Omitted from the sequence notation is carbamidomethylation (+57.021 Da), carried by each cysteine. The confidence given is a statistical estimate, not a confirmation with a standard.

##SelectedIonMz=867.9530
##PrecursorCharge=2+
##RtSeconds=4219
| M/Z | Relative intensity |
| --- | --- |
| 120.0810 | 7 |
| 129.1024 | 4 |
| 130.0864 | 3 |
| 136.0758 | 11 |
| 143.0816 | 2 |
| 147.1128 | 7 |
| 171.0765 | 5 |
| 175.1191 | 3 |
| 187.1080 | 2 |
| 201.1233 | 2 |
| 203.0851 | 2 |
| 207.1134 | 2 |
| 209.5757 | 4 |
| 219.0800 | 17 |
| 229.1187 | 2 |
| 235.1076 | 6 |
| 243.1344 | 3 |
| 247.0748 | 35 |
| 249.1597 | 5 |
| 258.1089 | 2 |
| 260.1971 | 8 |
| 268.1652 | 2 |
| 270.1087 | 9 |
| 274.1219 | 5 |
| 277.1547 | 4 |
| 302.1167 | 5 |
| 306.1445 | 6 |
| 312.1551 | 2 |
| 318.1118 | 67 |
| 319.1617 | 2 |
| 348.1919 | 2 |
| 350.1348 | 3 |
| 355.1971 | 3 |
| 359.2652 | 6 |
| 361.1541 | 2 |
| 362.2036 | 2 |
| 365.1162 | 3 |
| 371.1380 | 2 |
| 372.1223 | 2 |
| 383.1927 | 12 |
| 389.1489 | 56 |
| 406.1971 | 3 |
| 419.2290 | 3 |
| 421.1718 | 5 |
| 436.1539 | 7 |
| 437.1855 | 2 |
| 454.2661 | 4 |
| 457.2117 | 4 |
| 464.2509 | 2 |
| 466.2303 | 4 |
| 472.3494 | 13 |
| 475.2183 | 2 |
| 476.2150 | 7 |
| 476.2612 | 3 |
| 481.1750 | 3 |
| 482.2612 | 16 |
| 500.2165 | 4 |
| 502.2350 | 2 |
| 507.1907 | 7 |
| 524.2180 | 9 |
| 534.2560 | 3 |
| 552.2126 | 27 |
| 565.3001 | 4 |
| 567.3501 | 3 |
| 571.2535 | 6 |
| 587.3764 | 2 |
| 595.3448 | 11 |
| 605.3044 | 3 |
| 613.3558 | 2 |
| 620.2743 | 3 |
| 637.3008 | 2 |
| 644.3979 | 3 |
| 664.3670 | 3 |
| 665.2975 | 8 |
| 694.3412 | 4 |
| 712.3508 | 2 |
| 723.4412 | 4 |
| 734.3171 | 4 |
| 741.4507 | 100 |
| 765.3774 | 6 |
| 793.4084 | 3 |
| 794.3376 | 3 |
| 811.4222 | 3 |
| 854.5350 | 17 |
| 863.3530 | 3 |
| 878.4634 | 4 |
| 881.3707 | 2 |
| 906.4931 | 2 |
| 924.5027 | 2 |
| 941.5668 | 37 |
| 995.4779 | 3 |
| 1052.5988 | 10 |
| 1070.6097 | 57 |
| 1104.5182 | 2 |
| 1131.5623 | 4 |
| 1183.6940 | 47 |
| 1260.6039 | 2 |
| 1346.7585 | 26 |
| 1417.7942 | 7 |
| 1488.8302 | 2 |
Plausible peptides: {"DMAAYIESLPGDLVLK": "firm, 99%"}
Monoisotopic mass: 1733.8910 Da; Mass error: +0.3 ppm; Bond coverage: 14 of 15; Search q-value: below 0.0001; Protein: C-type cytochrome (H16_A1121, Q0KCK9); Precursor neutral mass: 1733.891 Da
Identified fragments: 129.1024 y1-H2O, 130.0864 y1-NH3, 136.0758 imm. Y, 143.0816 int AA, 147.1128 y1, 201.1233 int SL, 203.0851 int MA, 207.1134 int AY-CO, 219.0800 a2, 229.1187 int DL, 235.1076 int AY, 243.1344 int IE, 247.0748 b2, 249.1597 int YI-CO, 260.1971 y2, 268.1652 int LPG, 270.1087 int PGD, 274.1219 int MAA, 277.1547 int YI, 306.1445 int AAY, 318.1118 b3, 348.1919 int AYI, 355.1971 int SLPG, 359.2652 y3, 361.1541 a4, 371.1380 b4-H2O, 383.1927 int LPGD, 389.1489 b4, 406.1971 int YIE, 419.2290 int AAYI, 437.1855 int MAAY, 472.3494 y4, 482.2612 int PGDLV, 524.2180 a5, 552.2126 b5, 587.3764 y5, 595.3448 int PGDLVL, 637.3008 a6, 644.3979 y6, 665.2975 b6, 723.4412 y7-H2O, 741.4507 y7, 794.3376 b7, 854.5350 y8, 863.3530 b8-H2O, 881.3707 b8, 941.5668 y9, 1052.5988 y10-H2O, 1070.6097 y10, 1183.6940 y11, 1346.7585 y12, 1417.7942 y13, 1488.8302 y14

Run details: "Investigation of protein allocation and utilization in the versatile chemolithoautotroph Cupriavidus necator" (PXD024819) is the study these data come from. Origin (species): Cupriavidus necator H16. The study asks how the chemolithoautotroph Cupriavidus necator H16 allocates its proteome across growth conditions. Cells were grown in chemostats limited by fructose, formate, succinate or ammonium, with the dilution (growth) rate raised stepwise from 0.05 to 0.25 per hour. Steady-state proteomes were quantified label-free and used to constrain a resource balance analysis model. Sample details: strain: H16 (DSM 428); genome: GCA_000009285.2; material: whole cells; setting: chemostat steady state; medium: minimal medium, ammonium limitation (fructose carbon source); dilution rate: 0.25 per hour. Proteolysis was carried out with trypsin. Acquisition details: instrument Q Exactive HF, fragmentation HCD.